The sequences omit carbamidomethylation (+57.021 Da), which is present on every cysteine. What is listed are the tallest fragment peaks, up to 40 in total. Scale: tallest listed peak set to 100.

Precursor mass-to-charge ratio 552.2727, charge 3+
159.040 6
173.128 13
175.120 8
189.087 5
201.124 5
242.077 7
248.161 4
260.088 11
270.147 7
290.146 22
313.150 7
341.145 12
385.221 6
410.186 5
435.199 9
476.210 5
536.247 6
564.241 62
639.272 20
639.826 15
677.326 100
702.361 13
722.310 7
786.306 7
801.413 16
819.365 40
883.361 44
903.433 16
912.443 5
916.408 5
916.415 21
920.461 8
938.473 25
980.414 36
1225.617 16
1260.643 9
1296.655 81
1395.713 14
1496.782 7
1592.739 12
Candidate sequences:
1) [Carbamyl]-DTVASTVHTTVDHTK 80%
Neutral mass: 1653.796 Da
Annotation: y2 (248.161), y3 (385.221), y7 (801.413), y8 (938.473), y11 (1225.617), y12 (1296.655), y14 (1496.782), b1 (159.040), b2 (260.088), y8-H2O (920.461), y12-H2O++ (639.826), b2-H2O (242.077), b3-H2O (341.145)

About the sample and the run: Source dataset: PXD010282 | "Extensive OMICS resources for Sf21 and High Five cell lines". The study covers Spodoptera frugiperda and Trichoplusia ni. Recorded for this sample: strain: High Five; material: cells; extract: tryptic peptides, high pH reversed-phase prefractionated; method: MaxQuant Andromeda peak list, HCD FTMS. Peptides were produced with trypsin as the protease. The software merged each recognised isotope cluster into one peak at charge 1.